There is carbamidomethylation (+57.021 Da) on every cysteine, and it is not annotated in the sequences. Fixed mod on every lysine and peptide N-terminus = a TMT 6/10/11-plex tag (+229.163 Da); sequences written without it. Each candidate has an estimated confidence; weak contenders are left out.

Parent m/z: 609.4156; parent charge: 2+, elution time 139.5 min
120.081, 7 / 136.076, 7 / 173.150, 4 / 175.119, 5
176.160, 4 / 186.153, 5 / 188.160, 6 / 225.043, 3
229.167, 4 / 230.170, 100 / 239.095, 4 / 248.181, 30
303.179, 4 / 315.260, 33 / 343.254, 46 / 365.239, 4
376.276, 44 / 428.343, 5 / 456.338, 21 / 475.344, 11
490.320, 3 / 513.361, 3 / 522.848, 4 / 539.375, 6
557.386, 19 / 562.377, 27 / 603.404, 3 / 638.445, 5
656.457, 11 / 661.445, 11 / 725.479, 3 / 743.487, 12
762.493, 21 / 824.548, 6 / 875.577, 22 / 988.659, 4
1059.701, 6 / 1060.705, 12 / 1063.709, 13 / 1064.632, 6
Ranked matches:
- IITVSVK	0.99
Modified residues: only the fixed ones
Elemental formula: C51[13C]8H106N10[15N]2O14
Backbone bonds with an ion: 6 of 6
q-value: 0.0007
Source protein: Eukaryotic translation initiation factor 4 gamma 3 (EIF4G3, O43432)
Protein's organism: Homo sapiens
Precursor neutral mass: 1216.817 Da
Matched peaks:
* 230.17 = cleaved tag
* 315.26 = a1+
* 343.25 = b1+
* 376.28 = y1+
* 428.34 = a2+
* 456.34 = b2+
* 475.34 = y2+
* 539.38 = b3-H2O+
* 557.39 = b3+
* 562.38 = y3+
* 638.45 = b4-H2O+
* 656.46 = b4+
* 661.45 = y4+
* 725.48 = b5-H2O+
* 743.49 = b5+
* 762.49 = y5+
* 824.55 = b6-H2O+
* 875.58 = y6+

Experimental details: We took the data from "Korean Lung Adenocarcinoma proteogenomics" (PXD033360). The sample was sourced from Homo sapiens. The sample: material: lung tissue; clinical group: never-smoker lung adenocarcinoma without EGFR or ALK alteration; extract: tryptic peptides, high-pH reversed-phase fraction, global proteome; fraction: 4. The peptides result from digestion with trypsin. Instrument: Q Exactive, HCD.